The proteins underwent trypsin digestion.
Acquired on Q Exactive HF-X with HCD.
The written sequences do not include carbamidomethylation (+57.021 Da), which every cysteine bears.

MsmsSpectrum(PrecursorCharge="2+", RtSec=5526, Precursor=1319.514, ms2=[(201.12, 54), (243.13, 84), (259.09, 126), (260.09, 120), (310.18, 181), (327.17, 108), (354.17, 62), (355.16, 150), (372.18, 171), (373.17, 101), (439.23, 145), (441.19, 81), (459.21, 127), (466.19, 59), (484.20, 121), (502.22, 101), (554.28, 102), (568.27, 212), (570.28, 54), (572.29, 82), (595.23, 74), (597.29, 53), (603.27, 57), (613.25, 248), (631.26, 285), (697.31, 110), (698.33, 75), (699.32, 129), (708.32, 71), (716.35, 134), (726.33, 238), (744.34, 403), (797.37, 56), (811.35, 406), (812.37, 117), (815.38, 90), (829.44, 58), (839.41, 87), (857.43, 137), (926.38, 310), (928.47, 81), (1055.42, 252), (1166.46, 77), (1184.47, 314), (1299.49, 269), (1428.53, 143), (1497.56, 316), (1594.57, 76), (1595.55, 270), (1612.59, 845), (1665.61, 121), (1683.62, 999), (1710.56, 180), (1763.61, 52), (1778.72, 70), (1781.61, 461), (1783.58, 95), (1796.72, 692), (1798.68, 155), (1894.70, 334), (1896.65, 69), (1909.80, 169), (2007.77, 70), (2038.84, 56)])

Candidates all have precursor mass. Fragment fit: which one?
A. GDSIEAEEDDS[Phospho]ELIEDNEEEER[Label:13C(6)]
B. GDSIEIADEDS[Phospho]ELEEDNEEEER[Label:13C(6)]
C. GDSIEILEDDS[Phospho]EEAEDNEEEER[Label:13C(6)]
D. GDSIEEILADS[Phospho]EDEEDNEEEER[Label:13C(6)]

Pick D, GDSIEEILADS[Phospho]EDEEDNEEEER[Label:13C(6)]. Ion matches (b and y): 10 for A, 11 for B, 12 for C and 22 for D.

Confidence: almost certain, 99%
Fragment annotation:
ion	m/z
int(SI)	201.12
int(IE)	243.13
int(EE)	259.09
b3	260.09
y2	310.18
int(IEE-H2O)	354.17
b4-H2O	355.16
int(IEE)	372.18
b4	373.17
y3	439.23
int(SIEE)	459.21
b5-H2O	484.20
b5	502.22
y4	568.27
a6	603.27
b6-H2O	613.25
b6	631.26
y5	697.31
a7	716.35
b7-H2O	726.33
b7	744.34
y6	811.35
a8	829.44
b8-H2O	839.41
b8	857.43
y7	926.38
b9	928.47
y8	1055.42
y9-H2O	1166.46
y9	1184.47
y10	1299.49
y11	1428.53
y12-H3PO4	1497.56
y12	1595.55
y13-H3PO4	1612.59
y14-H3PO4	1683.62
y13	1710.56
y14	1781.61
y15-H3PO4	1796.72
y15	1894.70
y16-H3PO4	1909.80
y16	2007.77
y17-H3PO4	2038.84